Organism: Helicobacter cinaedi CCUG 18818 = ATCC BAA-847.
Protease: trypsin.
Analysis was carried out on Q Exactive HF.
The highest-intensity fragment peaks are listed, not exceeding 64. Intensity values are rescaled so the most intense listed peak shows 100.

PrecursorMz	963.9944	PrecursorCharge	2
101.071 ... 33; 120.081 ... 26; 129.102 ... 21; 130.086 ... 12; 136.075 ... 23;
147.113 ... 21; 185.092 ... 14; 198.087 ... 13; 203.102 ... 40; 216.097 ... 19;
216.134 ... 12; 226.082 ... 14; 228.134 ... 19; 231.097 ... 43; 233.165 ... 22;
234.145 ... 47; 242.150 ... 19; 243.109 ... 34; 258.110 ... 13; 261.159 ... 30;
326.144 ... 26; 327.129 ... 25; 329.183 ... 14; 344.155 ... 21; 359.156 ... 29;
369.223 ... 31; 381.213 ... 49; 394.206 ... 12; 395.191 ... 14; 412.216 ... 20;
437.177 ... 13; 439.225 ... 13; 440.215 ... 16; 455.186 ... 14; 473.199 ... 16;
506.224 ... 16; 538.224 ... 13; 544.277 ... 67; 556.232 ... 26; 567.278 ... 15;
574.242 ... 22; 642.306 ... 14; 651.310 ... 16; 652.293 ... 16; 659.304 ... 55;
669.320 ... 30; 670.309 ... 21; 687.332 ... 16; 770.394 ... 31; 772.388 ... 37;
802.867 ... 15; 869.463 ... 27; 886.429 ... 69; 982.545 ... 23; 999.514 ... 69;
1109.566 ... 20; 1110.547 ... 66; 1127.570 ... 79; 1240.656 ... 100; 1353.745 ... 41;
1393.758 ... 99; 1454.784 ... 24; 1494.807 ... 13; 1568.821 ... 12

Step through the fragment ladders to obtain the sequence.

Precursor at m/z 963.9944 and 2+, hence neutral mass 1925.974 Da.

The y-ion series, read from the C-terminus, with a start of 19.018 (water plus a proton):
y1 147.113: +128.095 = K
y2 234.145: +87.032 = S
y3 381.213: +147.068 = F
y4 544.277: +163.064 = Y
y5 659.304: +115.027 = D
y6 772.388: +113.084 = L/I
y7 886.429: +114.041 = N
y8 999.514: +113.085 = L/I
y9 1127.570: +128.056 = Q
y10 1240.656: +113.086 = L/I
y11 1353.745: +113.089 = L/I
y12 1454.784: +101.039 = T
y13 1568.821: +114.037 = N
Whole peptide (MH+) minus the last y ion: 358.16 = a gap, not read here

b ions, from the N-terminus, starting at a proton (1.007):
b2 231.097: +230.090 = a mass that would fit E + T, or M + V
b3 359.156: +128.059 = Q
b4 473.199: +114.043 = N
b5 574.242: +101.043 = T
b6 687.332: +113.090 = L/I

Reading, N- to C-terminus: [230.090]QNTLLQLNLDYFSK (unresolved stretches are given as masses). Leu and Ile weigh the same, so both are written L.

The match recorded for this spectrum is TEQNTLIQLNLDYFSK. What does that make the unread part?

230.090 Da is TE, whose residues add up to 230.090.
Whole peptide: calculated 1925.973 Da, measured 1925.974.

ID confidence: high
Interpreted peaks: 1240.656 -> y10 | 1127.570 -> y9 | 999.514 -> y8 | 886.429 -> y7 | 544.277 -> y4 | 1110.547 -> y9-NH3 | 659.304 -> y5 | 381.213 -> y3 | 234.145 -> y2 | 231.097 -> b2 | 1353.745 -> y11 | 203.102 -> a2 | 772.388 -> y6 | 243.109 -> int. QN | 101.071 -> imm. Q | 669.320 -> b6-H2O | 359.156 -> b3 | 326.144 -> int. QNT-H2O | 120.081 -> imm. F | 556.232 -> b5-H2O | 1454.784 -> y12 | 136.075 -> imm. Y | 574.242 -> b5 | 670.309 -> b6-NH3 | 344.155 -> int. QNT | 129.102 -> y1-H2O | 147.113 -> y1 | 1109.566 -> y9-H2O | 228.134 -> int. LN | 216.097 -> int. NT | 242.150 -> int. IQ | 506.224 -> int. NLDY | 473.199 -> b4 | 687.332 -> b6 | 455.186 -> b4-H2O | 329.183 -> int. NTL | 198.087 -> int. NT-H2O | 258.110 -> int. EQ | 216.134 -> y2-H2O | 130.086 -> y1-NH3 | 1568.821 -> y13